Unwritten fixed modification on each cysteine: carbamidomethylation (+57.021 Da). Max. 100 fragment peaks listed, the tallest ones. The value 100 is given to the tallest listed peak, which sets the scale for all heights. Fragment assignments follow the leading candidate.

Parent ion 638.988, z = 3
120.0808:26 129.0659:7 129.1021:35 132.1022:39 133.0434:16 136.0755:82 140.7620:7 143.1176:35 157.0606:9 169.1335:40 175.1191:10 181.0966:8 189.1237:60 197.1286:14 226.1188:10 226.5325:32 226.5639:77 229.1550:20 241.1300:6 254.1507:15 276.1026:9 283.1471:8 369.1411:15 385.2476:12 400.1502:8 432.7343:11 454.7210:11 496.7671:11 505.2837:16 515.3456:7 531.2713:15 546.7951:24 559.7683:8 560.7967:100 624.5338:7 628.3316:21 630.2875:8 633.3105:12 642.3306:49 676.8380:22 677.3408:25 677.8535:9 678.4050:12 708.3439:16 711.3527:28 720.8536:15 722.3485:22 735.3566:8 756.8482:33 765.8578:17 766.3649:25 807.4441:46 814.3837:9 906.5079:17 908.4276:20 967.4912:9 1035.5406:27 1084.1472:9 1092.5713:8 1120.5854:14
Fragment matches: y1 = 132.10 | y2 = 189.12 | y4 = 385.25 | b6 = 678.41 | b7 = 807.44 | b8++ = 432.73 | b10++ = 496.77 | b11 = 1120.59 | b11++ = 560.80 | b12++ = 642.33 | b13++ = 722.35 | b14++ = 765.86 | b15++ = 814.38 | y14-H2O++ = 735.36 | b2-NH3 = 241.13 | b14-H2O++ = 756.85 | prec-NH3+++ = 633.31 | GA internal = 129.07 | PV-CO internal = 169.13 | PV internal = 197.13 | PVG internal = 254.15 | C(cam) immonium = 133.04 | Y immonium = 136.08 | b14++ isotope = 766.36
Peptide: TRLGLHEGAGQYCSPVGL [almost certain, 99%]
Modifications: only the fixed ones
Calculated mass: 1913.9418 Da
Cleavages seen: 11 of 17
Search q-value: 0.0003
From protein: Iron-only hydrogenase system regulator (CBS1_09575, A0ABX5QU34)
Protein's organism: Fervidobacterium changbaicum
Precursor neutral mass: 1913.942 Da
Termini: one end was not made by the enzyme
Residues the ladder does not order: T1-H6, A9-G10

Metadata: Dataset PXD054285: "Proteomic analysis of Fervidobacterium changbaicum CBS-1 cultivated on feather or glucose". Organism of origin: Fervidobacterium changbaicum. Sample details: strain: CBS-1; genome: CP026721. enzyme=trypsin. Tandem mass spectra were obtained on Orbitrap Exploris 480.